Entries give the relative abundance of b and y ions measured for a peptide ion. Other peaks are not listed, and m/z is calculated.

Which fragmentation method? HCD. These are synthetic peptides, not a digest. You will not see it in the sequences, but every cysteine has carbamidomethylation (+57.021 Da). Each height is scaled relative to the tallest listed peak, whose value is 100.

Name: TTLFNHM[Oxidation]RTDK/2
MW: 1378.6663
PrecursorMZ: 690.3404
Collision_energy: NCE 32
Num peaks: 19
147.113 53 y1
203.103 97 b2
316.187 57 b3
363.187 20 y3
402.195 15 y6^2+
459.217 22 y7^2+
463.255 21 b4
519.289 56 y4
532.751 71 y8^2+
589.293 100 y9^2+
617.288 94 b10^2+
639.817 45 y10^2+
666.324 52 y5
714.357 27 b6
803.383 66 y6
917.426 90 y7
1064.494 65 y8
1177.578 35 y9
1233.568 16 b10

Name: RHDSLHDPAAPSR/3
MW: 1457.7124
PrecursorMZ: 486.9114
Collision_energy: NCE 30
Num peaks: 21
175.119 5 y1
262.151 1 y2
294.167 1 b2
299.669 24 y6^2+
359.204 9 y3
373.688 21 b6^2+
409.194 9 b3
425.712 4 y8^2+
430.241 10 y4
431.202 75 b7^2+
479.728 4 b8^2+
496.226 9 b4
501.278 13 y5
515.247 5 b9^2+
550.765 1 b10^2+
598.331 100 y6
609.310 49 b5
713.358 15 y7
746.369 4 b6
850.417 1 y8
861.396 15 b7

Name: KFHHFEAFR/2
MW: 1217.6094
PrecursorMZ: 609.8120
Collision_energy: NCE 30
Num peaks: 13
175.119 19 y1
276.171 4 b2
393.224 20 y3
403.701 30 y6^2+
413.230 8 b3
472.230 73 y7^2+
522.267 9 y4
545.765 30 y8^2+
550.288 5 b4
669.336 51 y5
806.394 100 y6
943.453 28 y7
1090.522 7 y8